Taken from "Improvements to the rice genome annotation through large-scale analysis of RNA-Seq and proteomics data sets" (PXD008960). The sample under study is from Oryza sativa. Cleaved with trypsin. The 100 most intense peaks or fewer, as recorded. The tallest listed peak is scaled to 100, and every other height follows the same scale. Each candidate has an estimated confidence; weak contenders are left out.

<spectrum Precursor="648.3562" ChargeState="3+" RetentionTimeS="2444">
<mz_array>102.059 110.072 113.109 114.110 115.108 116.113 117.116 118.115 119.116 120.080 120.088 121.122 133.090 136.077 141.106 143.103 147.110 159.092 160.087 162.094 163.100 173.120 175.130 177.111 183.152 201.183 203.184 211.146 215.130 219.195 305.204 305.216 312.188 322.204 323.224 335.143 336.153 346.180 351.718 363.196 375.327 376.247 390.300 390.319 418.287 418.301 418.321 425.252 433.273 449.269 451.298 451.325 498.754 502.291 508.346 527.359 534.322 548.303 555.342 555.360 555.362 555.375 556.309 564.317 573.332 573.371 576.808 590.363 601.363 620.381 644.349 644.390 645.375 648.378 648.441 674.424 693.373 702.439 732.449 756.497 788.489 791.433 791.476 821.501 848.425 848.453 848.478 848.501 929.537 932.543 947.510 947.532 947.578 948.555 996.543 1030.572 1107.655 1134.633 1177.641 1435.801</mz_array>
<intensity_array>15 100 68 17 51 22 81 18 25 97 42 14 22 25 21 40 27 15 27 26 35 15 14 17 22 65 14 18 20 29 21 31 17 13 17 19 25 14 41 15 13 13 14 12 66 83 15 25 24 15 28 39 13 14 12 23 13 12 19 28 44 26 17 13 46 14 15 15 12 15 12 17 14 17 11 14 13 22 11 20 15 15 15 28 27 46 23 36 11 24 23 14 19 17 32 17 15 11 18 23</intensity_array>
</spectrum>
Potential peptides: {"[iTRAQ8plex]-LHFFM[Oxidation]VGFAPLTSR": "99%"}
Molecular formula: C85[13C]7H139N22[15N]O21S | Calculated monoisotopic mass: 1942.0442 Da | Explained intensity: 37% | Bonds covered: 9 of 13 | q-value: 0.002
Identified fragments:
m/z 363.196: y3
m/z 573.332: y5
m/z 791.433: y7
m/z 848.453: y8
m/z 947.532: y9
m/z 418.301: b1
m/z 555.360: b2
m/z 702.439: b3
m/z 351.718: b3(2+)
m/z 425.252: b4(2+)
m/z 996.543: b5
m/z 548.303: b6(2+)
m/z 576.808: b7(2+)
m/z 346.180: y3-NH3
m/z 556.309: y5-NH3
m/z 929.537: y9-H2O
m/z 1030.572: y10-CH4SO
m/z 1177.641: y11-CH4SO
m/z 390.300: a1
m/z 527.359: a2
m/z 674.424: a3
m/z 110.072: imm(H)
m/z 113.109: reporter
m/z 114.110: reporter
m/z 115.108: reporter
m/z 116.113: reporter
m/z 117.116: reporter
m/z 118.115: reporter
m/z 119.116: reporter
m/z 121.122: reporter